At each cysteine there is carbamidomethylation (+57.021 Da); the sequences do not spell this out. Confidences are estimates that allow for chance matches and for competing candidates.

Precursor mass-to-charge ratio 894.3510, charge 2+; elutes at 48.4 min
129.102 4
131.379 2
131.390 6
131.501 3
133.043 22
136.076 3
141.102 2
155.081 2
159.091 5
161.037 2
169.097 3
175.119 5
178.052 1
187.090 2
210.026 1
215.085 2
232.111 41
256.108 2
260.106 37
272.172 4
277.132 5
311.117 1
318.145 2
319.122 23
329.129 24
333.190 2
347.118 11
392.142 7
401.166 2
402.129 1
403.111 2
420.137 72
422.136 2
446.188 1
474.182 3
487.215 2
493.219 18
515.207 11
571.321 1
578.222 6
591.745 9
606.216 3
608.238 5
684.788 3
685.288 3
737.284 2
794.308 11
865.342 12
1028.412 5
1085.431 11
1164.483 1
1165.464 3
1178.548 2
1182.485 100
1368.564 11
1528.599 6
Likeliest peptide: CVCWPGYAGEDCGTR 99%
PTMs: only the fixed ones
Bond coverage: 11 of 14
Protein match: Tenascin XB (TNXB, A0ABI7YZP1)
Taxon: Felis catus
Peak annotations: 133.043 a1 | 136.076 Y immonium | 155.081 int. PG | 159.091 W immonium | 175.119 y1 | 232.111 a2 | 260.106 b2 | 318.145 int. PGY | 319.122 int. CW-CO | 333.190 y3 | 347.118 int. CW | 392.142 a3 | 402.129 b3-H2O | 420.137 b3 | 446.188 int. VCW | 493.219 y4 | 578.222 a4 | 591.745 y11^2+ | 606.216 b4 | 684.788 y12^2+ | 685.288 y12^2+ isotope | 737.284 y6 | 794.308 y7 | 865.342 y8 | 1028.412 y9 | 1085.431 y10 | 1164.483 y11-H2O | 1165.464 y11-NH3 | 1182.485 y11 | 1368.564 y12 | 1528.599 y13

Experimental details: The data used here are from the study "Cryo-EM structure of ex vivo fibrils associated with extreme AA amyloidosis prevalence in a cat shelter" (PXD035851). The biological material was derived from Felis catus. Sample details: strain: domestic short hair; material: kidney; health: AA amyloidosis with renal failure; setting: animal shelter. Proteins were digested with trypsin. Acquired on Q Exactive with HCD.